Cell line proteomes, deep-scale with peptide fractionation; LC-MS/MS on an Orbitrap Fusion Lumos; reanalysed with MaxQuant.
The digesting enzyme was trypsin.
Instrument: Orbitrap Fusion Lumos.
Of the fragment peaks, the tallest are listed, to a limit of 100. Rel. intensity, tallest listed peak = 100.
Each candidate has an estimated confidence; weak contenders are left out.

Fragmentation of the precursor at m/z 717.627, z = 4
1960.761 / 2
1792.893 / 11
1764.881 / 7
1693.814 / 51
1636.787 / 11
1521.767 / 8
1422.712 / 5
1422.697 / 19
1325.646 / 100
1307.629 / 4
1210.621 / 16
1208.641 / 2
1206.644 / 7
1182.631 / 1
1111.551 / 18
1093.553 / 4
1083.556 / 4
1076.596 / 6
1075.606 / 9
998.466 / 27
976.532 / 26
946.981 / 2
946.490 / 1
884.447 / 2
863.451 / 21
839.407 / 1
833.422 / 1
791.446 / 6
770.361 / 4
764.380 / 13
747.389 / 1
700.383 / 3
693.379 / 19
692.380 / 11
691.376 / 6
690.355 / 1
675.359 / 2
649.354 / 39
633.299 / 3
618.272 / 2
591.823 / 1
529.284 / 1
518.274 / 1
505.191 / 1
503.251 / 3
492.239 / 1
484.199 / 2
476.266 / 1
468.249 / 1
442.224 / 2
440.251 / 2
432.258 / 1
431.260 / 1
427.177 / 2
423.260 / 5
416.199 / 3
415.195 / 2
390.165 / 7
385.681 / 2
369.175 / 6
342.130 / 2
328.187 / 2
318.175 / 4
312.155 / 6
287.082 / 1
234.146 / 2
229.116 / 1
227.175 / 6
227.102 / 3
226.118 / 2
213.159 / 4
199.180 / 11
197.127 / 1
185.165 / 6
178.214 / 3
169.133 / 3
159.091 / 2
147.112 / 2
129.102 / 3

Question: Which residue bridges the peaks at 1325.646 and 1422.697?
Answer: The interval measures 97.051 and matches proline (P), residue mass 97.053.

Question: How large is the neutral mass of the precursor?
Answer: 2866.479 Da, obtained as 4 × (m/z − 1.00728).

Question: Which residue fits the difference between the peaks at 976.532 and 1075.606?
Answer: The residue matching the gap of 99.074 is valine (V), residue mass 99.068.

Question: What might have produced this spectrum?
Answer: {"RDFVDHIDLVDPVDGVVLVDPEYLK": "confident"}

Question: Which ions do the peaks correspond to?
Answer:
147.11 y_1
423.26 y_3
649.35 y_5
764.38 y_6
863.45 y_7
976.53 y_8
1075.61 y_9
518.27 b_4
633.30 b_5
770.36 b_6
385.68 b_6 2+
442.22 b_7 2+
998.47 b_8
1111.55 b_9
1210.62 b_10
1325.65 b_11
1422.70 b_12
1521.77 b_13
1636.79 b_14
1693.81 b_15
1792.89 b_16
129.10 y_1-H2O
1307.63 b_11-H2O
1083.56 a_9
1182.63 a_10
1764.88 a_16
169.13 int. PV-CO
185.17 int. LV-CO
197.13 int. PV
213.16 int. LV
227.10 int. PE
229.12 int. ID
312.16 int. VDP
328.19 int. DLV
342.13 int. DPE
369.18 int. PVDG
390.17 int. PEY
503.25 int. PEYL
505.19 int. DPEY

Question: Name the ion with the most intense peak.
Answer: m/z: 1325.646 | Ion: b_11 | Description: the first 11 residues (RDFVDHIDLVD), charge 1+